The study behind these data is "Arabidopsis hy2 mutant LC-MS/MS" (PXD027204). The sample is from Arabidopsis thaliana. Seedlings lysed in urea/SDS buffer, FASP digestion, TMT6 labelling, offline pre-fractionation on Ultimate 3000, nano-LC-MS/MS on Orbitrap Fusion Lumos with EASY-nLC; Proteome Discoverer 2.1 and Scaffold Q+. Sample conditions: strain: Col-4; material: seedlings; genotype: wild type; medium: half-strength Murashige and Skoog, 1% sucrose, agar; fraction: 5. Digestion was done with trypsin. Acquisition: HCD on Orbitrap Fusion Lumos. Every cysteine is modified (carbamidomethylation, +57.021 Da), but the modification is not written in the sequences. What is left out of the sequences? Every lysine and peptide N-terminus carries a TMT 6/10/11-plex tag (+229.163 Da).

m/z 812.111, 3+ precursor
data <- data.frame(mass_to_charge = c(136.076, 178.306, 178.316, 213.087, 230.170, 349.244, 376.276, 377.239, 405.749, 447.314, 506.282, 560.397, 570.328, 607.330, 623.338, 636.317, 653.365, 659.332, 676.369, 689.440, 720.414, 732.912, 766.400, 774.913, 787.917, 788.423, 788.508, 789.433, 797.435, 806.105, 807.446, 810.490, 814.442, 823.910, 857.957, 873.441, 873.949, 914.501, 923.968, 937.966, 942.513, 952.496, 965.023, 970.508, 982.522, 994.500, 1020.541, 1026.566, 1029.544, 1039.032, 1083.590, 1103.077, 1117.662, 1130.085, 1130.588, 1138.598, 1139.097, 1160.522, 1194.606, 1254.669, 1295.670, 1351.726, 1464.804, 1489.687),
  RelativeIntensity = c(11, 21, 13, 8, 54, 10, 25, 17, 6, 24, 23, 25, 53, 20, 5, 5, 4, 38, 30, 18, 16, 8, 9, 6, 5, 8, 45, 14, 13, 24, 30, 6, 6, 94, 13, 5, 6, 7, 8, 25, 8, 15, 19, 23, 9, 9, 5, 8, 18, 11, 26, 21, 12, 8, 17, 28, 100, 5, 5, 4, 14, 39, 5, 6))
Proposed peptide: no reliable match